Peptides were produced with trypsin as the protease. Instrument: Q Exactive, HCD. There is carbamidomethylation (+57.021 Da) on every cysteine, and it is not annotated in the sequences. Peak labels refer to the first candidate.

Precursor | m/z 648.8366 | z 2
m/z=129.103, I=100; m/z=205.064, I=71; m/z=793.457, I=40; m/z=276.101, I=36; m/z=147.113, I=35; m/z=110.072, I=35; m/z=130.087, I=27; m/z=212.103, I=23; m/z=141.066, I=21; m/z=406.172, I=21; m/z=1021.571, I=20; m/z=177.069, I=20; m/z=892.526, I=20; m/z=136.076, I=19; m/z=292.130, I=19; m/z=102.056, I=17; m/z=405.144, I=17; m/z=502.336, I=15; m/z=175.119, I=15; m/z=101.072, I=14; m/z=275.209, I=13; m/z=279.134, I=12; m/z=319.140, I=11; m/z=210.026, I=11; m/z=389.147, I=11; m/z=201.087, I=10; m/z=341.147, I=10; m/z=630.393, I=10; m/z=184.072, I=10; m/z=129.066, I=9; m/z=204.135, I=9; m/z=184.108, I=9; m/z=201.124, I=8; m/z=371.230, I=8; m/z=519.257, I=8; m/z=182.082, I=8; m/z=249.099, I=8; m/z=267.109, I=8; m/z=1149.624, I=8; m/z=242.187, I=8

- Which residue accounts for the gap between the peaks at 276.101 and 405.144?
  A gap of 129.043 fits glutamate (E), residue mass 129.043.

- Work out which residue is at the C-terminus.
  Lysine, written K.

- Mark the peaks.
  y1 +K 147.113; y2 +K 275.209; y4 +NL 502.336; y5 +Q 630.393; y6 +Y 793.457; y7 +V 892.526; y8 +E 1021.571; y10 +GA 1149.624; b2 +M(+15.99)G 205.064; b3 +A 276.101; b4 +E 405.144; y1-H2O 129.103; y1-NH3 130.087; b2-CH4SO 141.066; b3-CH4SO 212.103; b4-CH4SO 341.147; a2 177.069; int(GA) 129.066; int(AE) 201.087; int(LK) 242.187; int(YQ) 292.130; int(YQN) 406.172; int(YQNL) 519.257; Q immonium 101.072; E immonium 102.056; Y immonium 136.076

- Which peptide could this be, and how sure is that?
  M(+15.99)GAEVYQNLKK [99%]

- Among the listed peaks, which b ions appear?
  b2, b3 and b4.

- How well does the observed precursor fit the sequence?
  The calculated m/z is 648.8345, so the error is +3.3 ppm.

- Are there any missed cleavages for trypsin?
  The chain stayed uncut after K10, which makes 1.

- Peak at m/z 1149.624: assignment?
  m/z 1149.624, ion y10, the last 10 residues (GAEVYQNLKK), charge 1+.